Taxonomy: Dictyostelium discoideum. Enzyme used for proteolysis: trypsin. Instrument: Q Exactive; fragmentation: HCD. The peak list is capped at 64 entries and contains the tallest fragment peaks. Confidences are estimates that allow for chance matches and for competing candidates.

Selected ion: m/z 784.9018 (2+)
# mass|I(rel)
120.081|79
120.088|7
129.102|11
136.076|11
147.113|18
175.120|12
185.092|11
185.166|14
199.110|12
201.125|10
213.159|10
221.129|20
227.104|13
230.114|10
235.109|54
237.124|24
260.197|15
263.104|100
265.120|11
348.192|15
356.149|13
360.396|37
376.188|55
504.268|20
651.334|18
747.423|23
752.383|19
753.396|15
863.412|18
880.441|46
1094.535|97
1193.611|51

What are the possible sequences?
FDIVDVQTFEDLK (99%)

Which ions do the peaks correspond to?
120.081 imm F, 129.102 y1-18, 147.113 y1, 185.166 int. IV-28, 213.159 int. IV, 230.114 int. QT, 235.109 a2, 260.197 y2, 263.104 b2, 348.192 a3, 376.188 b3, 504.268 y4, 651.334 y5, 752.383 y6, 863.412 y7-17, 880.441 y7, 1094.535 y9, 1193.611 y10